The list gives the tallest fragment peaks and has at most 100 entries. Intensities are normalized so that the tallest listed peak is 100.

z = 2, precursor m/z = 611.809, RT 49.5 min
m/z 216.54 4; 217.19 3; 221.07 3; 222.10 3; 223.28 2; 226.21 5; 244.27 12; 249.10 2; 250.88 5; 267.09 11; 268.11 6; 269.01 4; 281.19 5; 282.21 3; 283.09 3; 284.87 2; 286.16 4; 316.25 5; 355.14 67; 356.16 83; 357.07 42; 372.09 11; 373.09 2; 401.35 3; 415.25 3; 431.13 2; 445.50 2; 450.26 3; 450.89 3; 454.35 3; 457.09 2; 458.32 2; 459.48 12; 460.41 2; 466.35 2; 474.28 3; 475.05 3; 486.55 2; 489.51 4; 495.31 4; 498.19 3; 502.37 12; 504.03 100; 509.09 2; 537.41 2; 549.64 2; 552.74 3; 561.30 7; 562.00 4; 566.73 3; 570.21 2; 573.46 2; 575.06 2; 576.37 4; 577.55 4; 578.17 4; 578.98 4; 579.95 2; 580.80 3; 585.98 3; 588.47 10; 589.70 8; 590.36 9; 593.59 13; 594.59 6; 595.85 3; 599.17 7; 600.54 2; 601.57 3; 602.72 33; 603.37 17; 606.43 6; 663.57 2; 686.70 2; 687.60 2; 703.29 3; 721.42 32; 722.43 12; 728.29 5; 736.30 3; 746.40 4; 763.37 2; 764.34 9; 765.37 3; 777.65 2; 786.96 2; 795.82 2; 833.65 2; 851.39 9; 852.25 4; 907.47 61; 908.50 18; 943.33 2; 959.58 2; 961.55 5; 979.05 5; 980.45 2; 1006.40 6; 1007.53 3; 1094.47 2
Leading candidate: TDVWDFSKPK, probability 0.99
Molecular formula: C57H83N13O17
Calculated mass: 1221.6030 Da
Intensity explained: 45%
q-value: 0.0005
Protein: Leucine--tRNA ligase (leuS, A0A1M6BID4)
Location: 24-33
Protein's organism: Butyrivibrio fibrisolvens
Stretches of unproven order: T1-D2, P9-K10
Peak labels: 217.19 -> b2, 226.21 -> y2-H2O, 244.27 -> y2, 316.25 -> b3, 372.09 -> y3, 373.09 -> y3+i, 459.48 -> y4, 460.41 -> y4+i, 474.28 -> a4, 502.37 -> b4, 504.03 -> y8(2+), 588.47 -> y5-H2O, 602.72 -> precursor-H2O(2+), 606.43 -> y5, 721.42 -> y6, 722.43 -> y6+i, 746.40 -> b6-H2O, 764.34 -> b6, 765.37 -> b6+i, 851.39 -> b7, 852.25 -> b7+i, 907.47 -> y7, 908.50 -> y7+i, 961.55 -> b8-H2O

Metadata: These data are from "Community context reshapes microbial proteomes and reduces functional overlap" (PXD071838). Protease used: trypsin. Spectra were acquired by CID fragmentation. Low-resolution MS/MS; allow 0.5 m/z on fragment masses.